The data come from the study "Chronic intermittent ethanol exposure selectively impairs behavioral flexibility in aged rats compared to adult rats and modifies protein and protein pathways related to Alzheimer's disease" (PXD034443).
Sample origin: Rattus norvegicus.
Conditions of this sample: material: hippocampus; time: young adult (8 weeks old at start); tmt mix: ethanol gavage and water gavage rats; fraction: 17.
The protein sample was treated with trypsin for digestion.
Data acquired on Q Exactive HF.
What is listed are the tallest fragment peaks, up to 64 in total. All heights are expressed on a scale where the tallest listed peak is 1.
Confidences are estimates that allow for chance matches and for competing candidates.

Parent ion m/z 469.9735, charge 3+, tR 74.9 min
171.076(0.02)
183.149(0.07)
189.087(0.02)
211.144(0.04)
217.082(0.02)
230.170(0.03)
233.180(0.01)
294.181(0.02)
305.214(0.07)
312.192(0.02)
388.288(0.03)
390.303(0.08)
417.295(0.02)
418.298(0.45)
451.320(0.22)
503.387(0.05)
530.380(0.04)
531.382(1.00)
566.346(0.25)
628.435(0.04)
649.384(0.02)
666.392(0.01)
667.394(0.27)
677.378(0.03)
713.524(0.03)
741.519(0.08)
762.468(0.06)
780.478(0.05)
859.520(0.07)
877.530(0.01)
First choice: (tmtpro)-LLPLTDK(tmtpro) 99%
Modified residues: a TMTpro tag on the N-terminus and a TMTpro tag on K7
Formula: C53[13C]14H116N10[15N]4O17
Error: -0.5 ppm
Intensity explained: 94%
Bonds covered: 6 of 6
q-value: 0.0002
Residues whose order the peaks leave open: none
Identified fragments: y1 at 451.320, y2 at 566.346, y3 at 667.394, y4 at 780.478, y5 at 877.530, b1 at 418.298, b2 at 531.382, b3 at 628.435, b4 at 741.519, y3-H2O at 649.384, y4-H2O at 762.468, y5-H2O at 859.520, a1 at 390.303, a2 at 503.387, a4 at 713.524, internal LP-CO at 183.149, internal TD-CO at 189.087, internal LP at 211.144, internal TD at 217.082, internal PLT-H2O at 294.181, internal PLT at 312.192, tag ion at 305.214